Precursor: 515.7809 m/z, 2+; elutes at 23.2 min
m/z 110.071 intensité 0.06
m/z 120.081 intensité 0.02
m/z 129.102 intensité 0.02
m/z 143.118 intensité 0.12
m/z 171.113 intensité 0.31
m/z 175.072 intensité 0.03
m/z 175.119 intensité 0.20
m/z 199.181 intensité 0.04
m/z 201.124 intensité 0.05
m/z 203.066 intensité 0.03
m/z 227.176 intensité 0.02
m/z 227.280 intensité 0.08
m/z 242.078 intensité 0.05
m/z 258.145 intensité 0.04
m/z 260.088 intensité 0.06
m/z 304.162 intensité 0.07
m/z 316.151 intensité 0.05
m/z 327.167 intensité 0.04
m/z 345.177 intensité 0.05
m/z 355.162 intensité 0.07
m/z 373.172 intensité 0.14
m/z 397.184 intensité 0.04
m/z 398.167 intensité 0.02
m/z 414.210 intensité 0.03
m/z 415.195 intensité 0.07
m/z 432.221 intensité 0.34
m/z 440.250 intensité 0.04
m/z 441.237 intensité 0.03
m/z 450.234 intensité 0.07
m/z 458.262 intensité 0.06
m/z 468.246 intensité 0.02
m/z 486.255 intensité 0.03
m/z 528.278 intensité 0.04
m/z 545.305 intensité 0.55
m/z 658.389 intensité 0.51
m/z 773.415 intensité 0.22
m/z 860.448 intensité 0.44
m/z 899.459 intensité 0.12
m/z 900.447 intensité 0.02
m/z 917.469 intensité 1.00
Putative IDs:
#1 LGSDLIQER [very strong]
PTMs: none
Elemental formula: C43H75N13O16
Theoretical neutral mass: 1029.5455 Da
Share of listed intensity explained: 92%
Backbone bonds with an ion: 8 of 8
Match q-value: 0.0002
Observed mass: 1029.547 Da
Stretches of unproven order: none
Peak annotations: 175.119 y1, 304.162 y2, 432.221 y3, 545.305 y4, 658.389 y5, 773.415 y6, 860.448 y7, 917.469 y8, 171.113 b2, 258.145 b3, 373.172 b4, 486.255 b5, 414.210 y3-H2O, 415.195 y3-NH3, 528.278 y4-NH3, 899.459 y8-H2O, 900.447 y8-NH3, 450.234 y8-H2O++, 355.162 b4-H2O, 468.246 b5-H2O, 143.118 a2, 345.177 a4, 458.262 a5, 175.072 SD-CO internal, 199.181 LI-CO internal, 203.066 SD internal, 227.176 LI internal, 242.078 GSD-H2O internal, 260.088 GSD internal, 316.151 SDL internal

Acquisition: Proteolysis was carried out with trypsin. The fragmentation method was HCD.